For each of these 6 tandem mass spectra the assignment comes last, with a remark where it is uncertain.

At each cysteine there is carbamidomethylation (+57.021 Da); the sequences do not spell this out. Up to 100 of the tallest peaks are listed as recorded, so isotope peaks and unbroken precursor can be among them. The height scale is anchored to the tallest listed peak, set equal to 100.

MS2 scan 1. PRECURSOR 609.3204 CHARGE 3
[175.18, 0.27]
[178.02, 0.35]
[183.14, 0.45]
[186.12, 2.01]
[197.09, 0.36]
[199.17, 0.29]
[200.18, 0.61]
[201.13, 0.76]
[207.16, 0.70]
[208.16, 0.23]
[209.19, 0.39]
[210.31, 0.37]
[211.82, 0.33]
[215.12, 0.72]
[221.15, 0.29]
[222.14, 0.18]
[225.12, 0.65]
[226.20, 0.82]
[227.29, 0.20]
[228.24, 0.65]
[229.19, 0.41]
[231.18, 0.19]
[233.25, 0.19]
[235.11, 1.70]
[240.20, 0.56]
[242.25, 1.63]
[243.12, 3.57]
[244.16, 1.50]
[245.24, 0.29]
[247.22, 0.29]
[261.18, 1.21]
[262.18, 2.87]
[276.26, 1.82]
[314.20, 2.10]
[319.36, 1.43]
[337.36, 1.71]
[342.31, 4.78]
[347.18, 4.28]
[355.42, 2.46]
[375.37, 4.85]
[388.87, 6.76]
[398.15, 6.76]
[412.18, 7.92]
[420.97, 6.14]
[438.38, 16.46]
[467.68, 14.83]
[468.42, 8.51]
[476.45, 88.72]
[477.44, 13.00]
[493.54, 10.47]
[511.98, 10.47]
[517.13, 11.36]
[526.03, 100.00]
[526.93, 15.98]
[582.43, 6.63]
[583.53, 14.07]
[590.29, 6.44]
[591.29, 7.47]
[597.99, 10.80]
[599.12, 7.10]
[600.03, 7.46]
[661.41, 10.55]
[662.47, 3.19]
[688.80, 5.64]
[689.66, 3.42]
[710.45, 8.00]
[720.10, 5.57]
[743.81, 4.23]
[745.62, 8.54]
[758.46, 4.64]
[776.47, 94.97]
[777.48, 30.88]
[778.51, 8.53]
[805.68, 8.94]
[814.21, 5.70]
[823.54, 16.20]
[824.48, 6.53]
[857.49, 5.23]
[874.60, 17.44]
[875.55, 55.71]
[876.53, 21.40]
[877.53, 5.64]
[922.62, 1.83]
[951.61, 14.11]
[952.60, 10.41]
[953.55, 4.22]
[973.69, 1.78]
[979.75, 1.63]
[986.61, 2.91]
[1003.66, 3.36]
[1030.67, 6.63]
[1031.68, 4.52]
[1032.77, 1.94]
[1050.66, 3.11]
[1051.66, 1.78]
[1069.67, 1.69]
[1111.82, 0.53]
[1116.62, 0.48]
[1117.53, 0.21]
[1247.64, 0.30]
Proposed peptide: IRQCSMVQNHRQLR (prob. 0.90)
Modified residues: only the fixed ones | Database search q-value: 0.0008 | Protein's organism: Homo sapiens
Marked peaks:
526.03,y8²⁺
776.47,b6
476.45,y7²⁺
875.55,b7
777.48,b6 isotope
876.53,b7 isotope
438.38,b7²⁺
823.54,y6
951.61,y7
493.54,b8-H2O²⁺
952.60,y7 isotope
805.68,y6-H2O
388.87,b6²⁺
824.48,y6 isotope
758.46,b6-H2O
1003.66,b8
1050.66,y8
355.42,y5²⁺
1051.66,y8 isotope

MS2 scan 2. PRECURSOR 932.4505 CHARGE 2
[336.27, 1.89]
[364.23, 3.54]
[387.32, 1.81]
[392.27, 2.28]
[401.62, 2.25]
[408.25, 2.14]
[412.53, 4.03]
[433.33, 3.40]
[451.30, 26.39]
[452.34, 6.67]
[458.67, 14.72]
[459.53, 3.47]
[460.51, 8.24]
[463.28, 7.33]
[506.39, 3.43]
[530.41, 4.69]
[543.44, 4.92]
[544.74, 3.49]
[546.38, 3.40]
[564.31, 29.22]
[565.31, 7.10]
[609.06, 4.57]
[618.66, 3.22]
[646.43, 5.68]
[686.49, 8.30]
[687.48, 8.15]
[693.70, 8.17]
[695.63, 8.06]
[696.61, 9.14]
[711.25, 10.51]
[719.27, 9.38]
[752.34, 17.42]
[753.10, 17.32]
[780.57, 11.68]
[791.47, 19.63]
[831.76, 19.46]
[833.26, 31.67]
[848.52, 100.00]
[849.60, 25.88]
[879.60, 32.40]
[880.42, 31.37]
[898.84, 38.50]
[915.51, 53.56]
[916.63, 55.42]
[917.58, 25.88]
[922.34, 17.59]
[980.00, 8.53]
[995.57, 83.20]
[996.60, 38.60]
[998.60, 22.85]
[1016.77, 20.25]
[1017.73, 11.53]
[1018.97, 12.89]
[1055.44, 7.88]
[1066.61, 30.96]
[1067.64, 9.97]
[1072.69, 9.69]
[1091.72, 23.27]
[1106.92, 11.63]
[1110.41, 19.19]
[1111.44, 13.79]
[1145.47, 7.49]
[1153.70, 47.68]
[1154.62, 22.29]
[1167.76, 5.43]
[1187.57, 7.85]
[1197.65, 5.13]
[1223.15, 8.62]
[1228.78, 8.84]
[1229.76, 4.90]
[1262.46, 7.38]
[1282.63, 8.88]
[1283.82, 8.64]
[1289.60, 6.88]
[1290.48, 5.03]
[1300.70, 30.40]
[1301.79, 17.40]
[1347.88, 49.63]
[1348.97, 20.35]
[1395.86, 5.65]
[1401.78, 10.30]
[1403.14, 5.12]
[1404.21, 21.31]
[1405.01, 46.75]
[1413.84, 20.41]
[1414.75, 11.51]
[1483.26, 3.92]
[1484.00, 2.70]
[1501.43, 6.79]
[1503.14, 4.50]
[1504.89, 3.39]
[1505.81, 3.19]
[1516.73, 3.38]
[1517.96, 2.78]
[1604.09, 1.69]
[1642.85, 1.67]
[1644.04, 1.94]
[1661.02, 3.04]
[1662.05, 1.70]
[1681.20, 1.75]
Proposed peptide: FDYKDEKFLNLM[Oxidation]ER (prob. 0.45) or something unlisted (prob. 0.55)
Marked peaks:
1066.61,y8
1300.70,b10
564.31,y4
451.30,y3
1413.84,b11
791.47,y6
1301.79,b10 isotope
1414.75,b11 isotope
1067.64,y8 isotope
1282.63,b10-H2O
1283.82,b10-H2O isotope
565.31,y4 isotope
452.34,y3 isotope
1395.86,b11-H2O
546.38,y4-H2O
433.33,y3-H2O
408.25,b3-H2O

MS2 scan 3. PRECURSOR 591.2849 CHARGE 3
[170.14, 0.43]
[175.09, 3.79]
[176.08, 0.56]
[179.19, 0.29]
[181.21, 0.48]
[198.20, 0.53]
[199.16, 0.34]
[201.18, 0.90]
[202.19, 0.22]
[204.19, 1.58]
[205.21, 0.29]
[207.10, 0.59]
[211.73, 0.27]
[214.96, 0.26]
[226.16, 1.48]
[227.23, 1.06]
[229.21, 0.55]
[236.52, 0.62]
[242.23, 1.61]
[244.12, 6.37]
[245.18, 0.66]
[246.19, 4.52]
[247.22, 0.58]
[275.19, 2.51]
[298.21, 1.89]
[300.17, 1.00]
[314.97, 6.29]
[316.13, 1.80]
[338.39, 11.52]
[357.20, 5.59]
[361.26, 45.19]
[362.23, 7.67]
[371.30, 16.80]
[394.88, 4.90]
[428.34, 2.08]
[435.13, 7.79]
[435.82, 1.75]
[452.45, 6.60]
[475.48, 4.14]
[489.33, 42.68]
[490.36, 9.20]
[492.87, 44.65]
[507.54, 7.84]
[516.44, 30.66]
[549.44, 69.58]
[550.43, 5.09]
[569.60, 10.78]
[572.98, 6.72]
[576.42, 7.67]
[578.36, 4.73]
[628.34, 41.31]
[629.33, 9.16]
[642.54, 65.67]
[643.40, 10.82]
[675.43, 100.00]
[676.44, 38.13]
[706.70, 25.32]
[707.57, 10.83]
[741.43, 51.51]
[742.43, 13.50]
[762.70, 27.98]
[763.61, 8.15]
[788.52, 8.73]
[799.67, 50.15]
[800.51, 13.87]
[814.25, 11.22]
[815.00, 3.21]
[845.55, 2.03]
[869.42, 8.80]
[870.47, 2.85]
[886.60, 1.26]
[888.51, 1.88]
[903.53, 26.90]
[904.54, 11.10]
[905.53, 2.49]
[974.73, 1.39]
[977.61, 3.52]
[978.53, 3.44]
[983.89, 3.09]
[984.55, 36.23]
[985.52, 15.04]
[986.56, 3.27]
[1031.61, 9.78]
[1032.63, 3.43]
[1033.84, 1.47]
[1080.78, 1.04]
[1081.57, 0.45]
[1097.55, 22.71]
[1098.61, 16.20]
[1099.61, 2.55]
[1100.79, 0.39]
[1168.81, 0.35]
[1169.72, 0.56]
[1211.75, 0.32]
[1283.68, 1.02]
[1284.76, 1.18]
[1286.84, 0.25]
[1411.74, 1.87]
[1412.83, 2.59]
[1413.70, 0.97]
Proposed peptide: MDLQAAGAQAQGAAEPSR (prob. 0.60) or HPHDERPEVPASSTGR (prob. 0.05) or something unlisted (prob. 0.35)
More than one peptide fits the precursor and some of the fragments.
Marked peaks under the best match:
642.54,y14²⁺ or b14²⁺
799.67,b17²⁺
706.70,y15²⁺
869.42,y9-NH3 or b9-NH3
244.12,y2-H2O
175.09,y1
1412.83,y15

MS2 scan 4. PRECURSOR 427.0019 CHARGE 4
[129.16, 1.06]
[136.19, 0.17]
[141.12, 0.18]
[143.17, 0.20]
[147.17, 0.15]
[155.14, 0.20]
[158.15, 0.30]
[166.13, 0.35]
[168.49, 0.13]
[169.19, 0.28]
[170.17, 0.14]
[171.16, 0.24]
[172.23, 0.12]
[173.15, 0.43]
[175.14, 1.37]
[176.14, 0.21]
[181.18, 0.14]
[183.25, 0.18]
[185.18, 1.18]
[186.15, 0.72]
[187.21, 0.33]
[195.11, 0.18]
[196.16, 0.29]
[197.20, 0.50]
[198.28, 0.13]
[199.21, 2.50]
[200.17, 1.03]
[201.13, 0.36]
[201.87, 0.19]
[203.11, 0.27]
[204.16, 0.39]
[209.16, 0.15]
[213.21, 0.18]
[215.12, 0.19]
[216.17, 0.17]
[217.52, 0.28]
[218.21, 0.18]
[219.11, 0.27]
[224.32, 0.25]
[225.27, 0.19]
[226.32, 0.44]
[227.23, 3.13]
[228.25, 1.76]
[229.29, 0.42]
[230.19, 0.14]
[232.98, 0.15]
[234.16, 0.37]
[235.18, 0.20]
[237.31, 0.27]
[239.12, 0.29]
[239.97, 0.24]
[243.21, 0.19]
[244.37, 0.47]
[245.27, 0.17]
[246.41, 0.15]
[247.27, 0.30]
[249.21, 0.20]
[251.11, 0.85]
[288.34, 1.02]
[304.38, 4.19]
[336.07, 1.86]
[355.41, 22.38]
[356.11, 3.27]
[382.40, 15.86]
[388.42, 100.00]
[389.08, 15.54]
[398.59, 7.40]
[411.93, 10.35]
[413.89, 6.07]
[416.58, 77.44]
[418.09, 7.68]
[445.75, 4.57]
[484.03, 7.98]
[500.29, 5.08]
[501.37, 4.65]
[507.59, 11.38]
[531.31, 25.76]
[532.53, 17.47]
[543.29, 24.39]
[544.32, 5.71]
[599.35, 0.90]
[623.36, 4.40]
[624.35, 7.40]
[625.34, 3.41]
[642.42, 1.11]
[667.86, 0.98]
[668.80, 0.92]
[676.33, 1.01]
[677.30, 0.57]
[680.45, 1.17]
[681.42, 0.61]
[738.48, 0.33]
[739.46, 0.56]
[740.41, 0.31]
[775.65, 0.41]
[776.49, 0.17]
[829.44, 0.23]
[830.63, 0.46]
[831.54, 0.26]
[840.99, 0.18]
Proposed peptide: VLRIPPVGPSILQCR (prob. 0.25) or something unlisted (prob. 0.75)
Marked peaks:
388.42,b7²⁺
416.58,b8²⁺
389.08,y6²⁺

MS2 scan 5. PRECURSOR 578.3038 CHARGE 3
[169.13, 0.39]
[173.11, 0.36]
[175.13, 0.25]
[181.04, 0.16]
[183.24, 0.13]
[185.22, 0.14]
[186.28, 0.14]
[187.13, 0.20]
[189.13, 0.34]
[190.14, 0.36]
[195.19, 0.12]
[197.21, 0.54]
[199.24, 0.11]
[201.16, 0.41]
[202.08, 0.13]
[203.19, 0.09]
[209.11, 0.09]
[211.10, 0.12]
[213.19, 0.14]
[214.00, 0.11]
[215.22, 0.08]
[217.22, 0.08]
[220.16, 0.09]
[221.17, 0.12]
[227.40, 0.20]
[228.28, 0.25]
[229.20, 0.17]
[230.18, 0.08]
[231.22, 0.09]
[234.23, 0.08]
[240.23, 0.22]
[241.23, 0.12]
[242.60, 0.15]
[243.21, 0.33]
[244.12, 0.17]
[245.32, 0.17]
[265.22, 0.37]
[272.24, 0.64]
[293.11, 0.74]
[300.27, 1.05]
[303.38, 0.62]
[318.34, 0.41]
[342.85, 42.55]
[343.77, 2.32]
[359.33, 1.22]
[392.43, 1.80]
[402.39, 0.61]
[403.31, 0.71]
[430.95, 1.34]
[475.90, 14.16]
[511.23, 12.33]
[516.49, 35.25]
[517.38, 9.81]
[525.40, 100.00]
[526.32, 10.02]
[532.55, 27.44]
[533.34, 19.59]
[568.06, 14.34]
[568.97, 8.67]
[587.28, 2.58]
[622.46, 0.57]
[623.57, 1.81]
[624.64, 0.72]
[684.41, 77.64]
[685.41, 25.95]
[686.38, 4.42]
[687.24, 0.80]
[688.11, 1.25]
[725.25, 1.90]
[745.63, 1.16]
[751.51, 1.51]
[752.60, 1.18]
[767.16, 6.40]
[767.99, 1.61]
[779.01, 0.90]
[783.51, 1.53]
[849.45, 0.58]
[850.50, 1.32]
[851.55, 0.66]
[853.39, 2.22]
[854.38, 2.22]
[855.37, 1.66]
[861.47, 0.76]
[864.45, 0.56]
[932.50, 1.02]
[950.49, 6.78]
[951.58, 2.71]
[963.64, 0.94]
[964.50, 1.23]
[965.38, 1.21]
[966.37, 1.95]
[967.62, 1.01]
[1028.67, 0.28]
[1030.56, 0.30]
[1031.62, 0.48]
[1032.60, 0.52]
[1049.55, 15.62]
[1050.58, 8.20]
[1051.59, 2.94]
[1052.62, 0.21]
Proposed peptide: HLNINNM[Oxidation]PVYAFKR (prob. 0.50) or something unlisted (prob. 0.50)
Marked peaks:
525.40,b9²⁺
684.41,y5
342.85,y5²⁺
516.49,b9-H2O²⁺
685.41,y5 isotope
1049.55,b9
475.90,b8²⁺
1050.58,b9 isotope
950.49,b8
951.58,b8 isotope
853.39,b7

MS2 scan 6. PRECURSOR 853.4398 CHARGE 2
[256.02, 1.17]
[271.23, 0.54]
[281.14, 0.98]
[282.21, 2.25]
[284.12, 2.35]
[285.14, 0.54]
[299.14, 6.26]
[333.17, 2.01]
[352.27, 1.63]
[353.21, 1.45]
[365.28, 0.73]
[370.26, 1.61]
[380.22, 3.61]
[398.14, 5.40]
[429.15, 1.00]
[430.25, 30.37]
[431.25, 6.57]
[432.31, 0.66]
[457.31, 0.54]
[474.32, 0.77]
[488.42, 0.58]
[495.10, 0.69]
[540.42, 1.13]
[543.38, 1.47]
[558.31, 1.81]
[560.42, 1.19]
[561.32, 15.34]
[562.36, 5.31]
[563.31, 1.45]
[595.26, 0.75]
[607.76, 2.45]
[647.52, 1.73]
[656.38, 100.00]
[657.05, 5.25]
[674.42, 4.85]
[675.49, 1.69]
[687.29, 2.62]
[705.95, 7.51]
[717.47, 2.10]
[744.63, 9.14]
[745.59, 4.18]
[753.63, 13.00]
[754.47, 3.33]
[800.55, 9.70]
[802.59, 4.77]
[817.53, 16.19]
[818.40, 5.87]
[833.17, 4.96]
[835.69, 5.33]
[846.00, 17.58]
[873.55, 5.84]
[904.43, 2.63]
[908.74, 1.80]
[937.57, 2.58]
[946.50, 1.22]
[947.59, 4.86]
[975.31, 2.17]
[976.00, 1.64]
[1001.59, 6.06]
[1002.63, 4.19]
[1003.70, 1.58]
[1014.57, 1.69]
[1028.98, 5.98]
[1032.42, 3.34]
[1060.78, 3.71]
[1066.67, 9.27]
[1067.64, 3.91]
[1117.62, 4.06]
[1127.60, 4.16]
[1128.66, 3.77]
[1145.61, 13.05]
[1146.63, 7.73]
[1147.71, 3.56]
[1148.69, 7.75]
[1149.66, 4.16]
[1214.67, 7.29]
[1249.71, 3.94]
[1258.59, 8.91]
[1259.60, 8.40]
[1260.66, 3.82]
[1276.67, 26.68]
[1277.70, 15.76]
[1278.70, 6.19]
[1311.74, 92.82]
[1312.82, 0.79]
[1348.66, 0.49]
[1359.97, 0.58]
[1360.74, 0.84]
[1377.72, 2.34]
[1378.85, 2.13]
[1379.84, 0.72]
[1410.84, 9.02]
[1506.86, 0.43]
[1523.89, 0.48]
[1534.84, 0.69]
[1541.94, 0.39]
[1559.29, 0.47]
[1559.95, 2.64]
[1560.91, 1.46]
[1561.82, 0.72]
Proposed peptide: SIQQTFQAQLMPWK (prob. 0.99)
Modified residues: none | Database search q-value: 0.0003 | Protein's organism: Homo sapiens
Marked peaks:
656.38,y5-H2O
430.25,y3
1276.67,b11
1277.70,b11 isotope
561.32,y4
1145.61,b10
753.63,y12²⁺
744.63,y12-H2O²⁺
1258.59,b11-H2O
1148.69,y9
1146.63,b10 isotope
431.25,y3 isotope
1001.59,y8
873.55,y7
562.36,y4 isotope
674.42,y5
802.59,y6
1002.63,y8 isotope
1127.60,b10-H2O
1149.66,y9 isotope
1117.62,a10
1249.71,y10
1032.42,b9
904.43,b8
687.29,b6-H2O
1377.72,y11
1378.85,y11 isotope
333.17,y2
675.49,y5 isotope

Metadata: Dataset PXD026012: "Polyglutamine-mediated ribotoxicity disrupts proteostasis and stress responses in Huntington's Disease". Species listed for the study: Homo sapiens and Mus musculus. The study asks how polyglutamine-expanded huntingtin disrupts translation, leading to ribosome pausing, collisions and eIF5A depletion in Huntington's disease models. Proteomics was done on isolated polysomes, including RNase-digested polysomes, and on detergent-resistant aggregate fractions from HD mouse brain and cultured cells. Protease used: trypsin. Low-resolution MS/MS; allow 0.5 m/z on fragment masses.